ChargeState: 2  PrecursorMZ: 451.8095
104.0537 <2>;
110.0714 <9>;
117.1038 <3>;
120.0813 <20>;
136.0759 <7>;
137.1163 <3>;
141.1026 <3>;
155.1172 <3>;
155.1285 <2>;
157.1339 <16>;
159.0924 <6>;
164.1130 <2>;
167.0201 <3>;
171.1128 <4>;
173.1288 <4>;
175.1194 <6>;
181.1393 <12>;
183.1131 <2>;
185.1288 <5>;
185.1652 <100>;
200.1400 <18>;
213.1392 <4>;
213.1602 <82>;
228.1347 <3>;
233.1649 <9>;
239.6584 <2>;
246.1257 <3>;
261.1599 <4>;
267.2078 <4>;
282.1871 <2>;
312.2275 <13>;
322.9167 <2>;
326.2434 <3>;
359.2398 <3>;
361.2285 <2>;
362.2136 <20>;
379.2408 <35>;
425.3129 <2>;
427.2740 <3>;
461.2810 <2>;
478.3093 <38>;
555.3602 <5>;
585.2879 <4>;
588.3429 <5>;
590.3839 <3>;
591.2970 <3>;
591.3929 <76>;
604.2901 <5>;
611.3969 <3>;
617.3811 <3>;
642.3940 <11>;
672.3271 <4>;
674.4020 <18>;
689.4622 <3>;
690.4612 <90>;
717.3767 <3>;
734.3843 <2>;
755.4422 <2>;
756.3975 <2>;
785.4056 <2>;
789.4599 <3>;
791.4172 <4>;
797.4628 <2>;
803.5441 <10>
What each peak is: y1 181.1393; y2 282.1871; y3 379.2408; y4 478.3093; y4^2+ 239.6584; y5 591.3929; y6 690.4612; y7 803.5441; b2 213.1602; b3 312.2275; b4 425.3129; y1-NH3 164.1130; y3-H2O 361.2285; y3-NH3 362.2136; y4-NH3 461.2810; a2 185.1652; int(LVL) 326.2434
Putative IDs:
#1 VLVLVPTR(+6.02) | 99%
PTMs: a heavy SILAC label on R8 | Formula: C36[13C]6H77N11O10 | Calculated mass: 901.6056 Da | Error: -1.3 ppm | Bond coverage: 7 of 7 | From protein: Probable ATP-dependent RNA helicase DDX27 (DDX27, Q96GQ7) | Position in protein: 261-268 | Protein's organism: Homo sapiens | Observed mass: 901.604 Da | Residues the ladder does not order: none

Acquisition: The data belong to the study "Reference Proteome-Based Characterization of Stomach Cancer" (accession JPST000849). The sample is from Homo sapiens. The sample: strain: SNU-1; material: cells; health: stomach cancer; fraction: fraction 7. Enzymatic digestion was performed using trypsin. The spectra come from Q Exactive, and fragmentation was by HCD.